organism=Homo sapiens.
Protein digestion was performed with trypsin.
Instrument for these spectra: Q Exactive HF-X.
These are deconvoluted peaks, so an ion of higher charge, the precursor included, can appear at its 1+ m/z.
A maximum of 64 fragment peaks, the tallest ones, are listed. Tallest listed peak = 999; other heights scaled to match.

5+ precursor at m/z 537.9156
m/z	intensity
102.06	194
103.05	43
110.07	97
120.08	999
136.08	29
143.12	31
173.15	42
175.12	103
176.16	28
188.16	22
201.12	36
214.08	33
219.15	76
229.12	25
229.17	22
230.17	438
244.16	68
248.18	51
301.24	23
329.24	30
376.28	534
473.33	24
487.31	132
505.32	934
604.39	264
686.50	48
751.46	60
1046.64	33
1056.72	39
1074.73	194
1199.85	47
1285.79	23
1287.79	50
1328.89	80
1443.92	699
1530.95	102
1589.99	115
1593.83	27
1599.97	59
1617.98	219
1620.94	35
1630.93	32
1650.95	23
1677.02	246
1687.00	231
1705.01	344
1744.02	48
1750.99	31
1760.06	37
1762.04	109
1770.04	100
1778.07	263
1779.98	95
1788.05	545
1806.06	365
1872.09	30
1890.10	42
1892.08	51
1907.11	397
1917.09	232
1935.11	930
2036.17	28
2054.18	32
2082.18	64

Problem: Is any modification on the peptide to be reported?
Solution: Yes. Modification(s): a TMT 6/10/11-plex tag on the N-terminus, a TMT 6/10/11-plex tag on K2, a TMT 6/10/11-plex tag on K5 and a TMT 6/10/11-plex tag on K16.

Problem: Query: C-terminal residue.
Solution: K, lysine.

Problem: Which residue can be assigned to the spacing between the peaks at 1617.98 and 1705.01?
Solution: That is a gap of 87.03, so it matches serine (S) (residue mass 87.03).

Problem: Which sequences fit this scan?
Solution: (tmt)-VK(tmt)VGK(tmt)EDSSSTEFVEK(tmt)
How sure: confident
Not ruled out: -

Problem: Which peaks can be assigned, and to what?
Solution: E immonium (102.06), F immonium (120.08), internal-VE-CO (201.12), internal-VE (229.12), tag ion (230.17), y2-H2O^2+ (244.16), a1 (301.24), b1 (329.24), y1 (376.28), y2-H2O (487.31), y2 (505.32), y3 (604.39), b2 (686.50), y4 (751.46), b5 (1199.85), b6 (1328.89), b7 (1443.92), b8 (1530.95), a9 (1589.99), b9-H2O (1599.97), b9 (1617.98), a10 (1677.02), b10-H2O (1687.00), b10 (1705.01), a11 (1778.07), b11-H2O (1788.05), b11 (1806.06), a12 (1907.11), b12-H2O (1917.09), b12 (1935.11), a13 (2054.18), b13 (2082.18)

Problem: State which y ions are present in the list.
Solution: y1, y2, y3 and y4.

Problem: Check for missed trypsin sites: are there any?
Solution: 2 found, after K2 and K5.

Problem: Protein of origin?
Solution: Sorting nexin-2 (SNX2, O60749), residues 219 to 234.